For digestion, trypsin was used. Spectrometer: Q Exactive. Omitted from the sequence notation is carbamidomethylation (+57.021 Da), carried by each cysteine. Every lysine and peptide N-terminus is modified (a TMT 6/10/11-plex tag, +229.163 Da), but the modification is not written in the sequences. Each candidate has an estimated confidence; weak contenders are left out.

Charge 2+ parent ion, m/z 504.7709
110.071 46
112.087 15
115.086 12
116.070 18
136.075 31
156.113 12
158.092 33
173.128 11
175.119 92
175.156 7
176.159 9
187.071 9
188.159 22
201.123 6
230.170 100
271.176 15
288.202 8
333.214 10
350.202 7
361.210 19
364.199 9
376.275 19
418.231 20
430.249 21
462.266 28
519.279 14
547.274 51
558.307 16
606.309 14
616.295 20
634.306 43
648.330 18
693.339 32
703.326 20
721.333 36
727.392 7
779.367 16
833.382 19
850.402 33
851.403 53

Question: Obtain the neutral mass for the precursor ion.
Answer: The value is 1007.527 Da, the product of (m/z − 1.00728) and 2.

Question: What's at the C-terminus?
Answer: R (arginine).

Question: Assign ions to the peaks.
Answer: 175.119 is y1 +R; 288.202 is y2 +L; 462.266 is y4 +SS; 648.330 is y6 +GE; 361.210 is b1 +M; 418.231 is b2 +G; 547.274 is b3 +E; 634.306 is b4 +S; 721.333 is b5 +S; 158.092 is y1-NH3; 271.176 is y2-NH3; 616.295 is b4-H2O; 703.326 is b5-H2O; 333.214 is a1; 519.279 is a3; 606.309 is a4; 693.339 is a5; 173.128 is int. SL-CO; 187.071 is int. GE; 201.123 is int. SL; 112.087 is imm R-NH3; 230.170 is whole tag

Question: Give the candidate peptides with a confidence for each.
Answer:
- MGESSLR - confident

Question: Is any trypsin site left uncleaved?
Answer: No.